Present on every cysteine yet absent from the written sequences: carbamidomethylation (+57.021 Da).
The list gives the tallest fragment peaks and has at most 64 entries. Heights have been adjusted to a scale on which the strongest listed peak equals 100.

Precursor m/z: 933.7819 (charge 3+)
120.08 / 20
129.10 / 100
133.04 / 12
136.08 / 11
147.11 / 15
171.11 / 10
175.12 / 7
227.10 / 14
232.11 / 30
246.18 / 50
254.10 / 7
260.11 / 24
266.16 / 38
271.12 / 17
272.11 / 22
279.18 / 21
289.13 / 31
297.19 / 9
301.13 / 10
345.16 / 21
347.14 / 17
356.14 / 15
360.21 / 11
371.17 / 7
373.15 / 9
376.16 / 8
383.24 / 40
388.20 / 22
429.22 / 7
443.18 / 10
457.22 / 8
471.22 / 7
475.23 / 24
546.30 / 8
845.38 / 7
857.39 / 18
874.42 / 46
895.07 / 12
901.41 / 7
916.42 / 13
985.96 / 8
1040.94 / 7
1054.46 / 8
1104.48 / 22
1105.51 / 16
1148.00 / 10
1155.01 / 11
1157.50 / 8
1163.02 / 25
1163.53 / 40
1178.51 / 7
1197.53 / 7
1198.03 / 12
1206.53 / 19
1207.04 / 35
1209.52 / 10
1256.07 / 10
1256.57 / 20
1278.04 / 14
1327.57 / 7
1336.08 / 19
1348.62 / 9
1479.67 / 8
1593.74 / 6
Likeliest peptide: KCVSPEEFTEIMNQREQFYHKV
Confidence in the match: 90%
Modifications: only the fixed ones
Molecular formula: C123H187N33O38S2
Error: +2.9 ppm
Explained intensity: 32%
Backbone bonds with an ion: 6 of 21
Species: Homo sapiens
Annotated peaks: 246.18 -> y2 | 383.24 -> y3 | 546.30 -> y4 | 289.13 -> b2 | 388.20 -> b3 | 475.23 -> b4 | 1105.51 -> y17-H2O^2+ | 271.12 -> b2-H2O | 272.11 -> b2-NH3 | 371.17 -> b3-NH3 | 457.22 -> b4-H2O | 360.21 -> a3 | 347.14 -> int. CVS | 356.14 -> int. PEE | 429.22 -> int. YHK | 443.18 -> int. SPEE | 120.08 -> imm F | 133.04 -> imm C(cam) | 136.08 -> imm Y

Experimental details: The sample originates from Homo sapiens. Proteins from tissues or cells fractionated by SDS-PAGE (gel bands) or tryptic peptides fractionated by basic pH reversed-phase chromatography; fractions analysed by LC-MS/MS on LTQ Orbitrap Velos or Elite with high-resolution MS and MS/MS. Sample conditions: clinical group: histologically normal; time: fetal; material: liver; extract: basic reversed-phase peptide fractionation; method: basic reversed-phase fractionation, LTQ Orbitrap Elite; fraction: 16. For these spectra the fragmentation method was HCD.